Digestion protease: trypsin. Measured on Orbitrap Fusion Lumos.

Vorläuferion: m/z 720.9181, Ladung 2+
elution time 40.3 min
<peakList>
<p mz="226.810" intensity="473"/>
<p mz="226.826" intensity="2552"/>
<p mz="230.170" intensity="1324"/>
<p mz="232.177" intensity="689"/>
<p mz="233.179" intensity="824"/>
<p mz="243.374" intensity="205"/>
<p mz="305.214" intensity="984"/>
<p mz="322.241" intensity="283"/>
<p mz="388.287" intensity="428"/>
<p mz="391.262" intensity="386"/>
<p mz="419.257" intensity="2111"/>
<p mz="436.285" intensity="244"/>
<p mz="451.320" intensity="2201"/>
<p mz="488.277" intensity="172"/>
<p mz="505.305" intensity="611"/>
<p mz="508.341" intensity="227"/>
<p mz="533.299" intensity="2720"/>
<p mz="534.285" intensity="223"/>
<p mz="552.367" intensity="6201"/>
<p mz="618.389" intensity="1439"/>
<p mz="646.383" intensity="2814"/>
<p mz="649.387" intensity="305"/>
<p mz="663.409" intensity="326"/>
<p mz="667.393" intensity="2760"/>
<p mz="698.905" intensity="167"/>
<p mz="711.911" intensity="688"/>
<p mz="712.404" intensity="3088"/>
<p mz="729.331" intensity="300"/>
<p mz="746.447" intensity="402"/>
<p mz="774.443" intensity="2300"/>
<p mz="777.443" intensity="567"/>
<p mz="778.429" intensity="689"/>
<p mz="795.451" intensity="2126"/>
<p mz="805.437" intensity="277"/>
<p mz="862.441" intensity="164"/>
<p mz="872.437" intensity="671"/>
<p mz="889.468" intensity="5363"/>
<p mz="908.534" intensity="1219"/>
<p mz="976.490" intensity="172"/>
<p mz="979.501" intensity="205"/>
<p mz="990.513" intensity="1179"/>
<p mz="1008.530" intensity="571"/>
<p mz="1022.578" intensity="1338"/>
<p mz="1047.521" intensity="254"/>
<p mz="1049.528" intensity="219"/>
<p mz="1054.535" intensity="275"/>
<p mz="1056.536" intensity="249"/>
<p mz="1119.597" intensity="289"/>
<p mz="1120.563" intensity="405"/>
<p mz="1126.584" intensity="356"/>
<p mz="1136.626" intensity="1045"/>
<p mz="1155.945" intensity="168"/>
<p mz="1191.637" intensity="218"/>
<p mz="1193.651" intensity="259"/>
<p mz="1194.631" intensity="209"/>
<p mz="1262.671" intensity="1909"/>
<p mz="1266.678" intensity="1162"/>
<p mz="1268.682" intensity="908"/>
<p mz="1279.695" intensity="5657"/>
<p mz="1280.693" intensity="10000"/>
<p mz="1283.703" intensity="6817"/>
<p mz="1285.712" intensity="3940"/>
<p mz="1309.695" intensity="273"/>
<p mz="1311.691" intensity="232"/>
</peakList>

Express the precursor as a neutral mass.
Neutral mass: 1439.822 Da; formula: (m/z − 1.00728) × 2.

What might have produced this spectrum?
[TMTpro]-NNLQDTK[TMTpro]
Match confidence: near certain, 99%

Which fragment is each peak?
y1 +K[TMTpro] (451.32), y2 +T (552.37), y3 +D (667.39), y4 +Q (795.45), y5 +L (908.53), y6 +N (1022.58), b1 +[TMTpro]-N (419.26), b2 +N (533.30), b3 +L (646.38), b4 +Q (774.44), b5 +D (889.47), b6 +T (990.51), y3-H2O (649.39), y4-H2O (777.44), y4-NH3 (778.43), b5-NH3 (872.44), a1 (391.26), a2 (505.31), a3 (618.39), a4 (746.45), parent-H2O++ (711.91), parent-NH3++ (712.40), tag ion (305.21)

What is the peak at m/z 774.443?
The identity of the m/z 774.443 peak is b4: the first 4 residues (NNLQ), charge 1+.

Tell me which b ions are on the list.
b1, b2, b3, b4, b5 and b6.

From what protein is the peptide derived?
DM2 domain-containing protein (Bd1337, Q6MNC2), residues 99 to 105.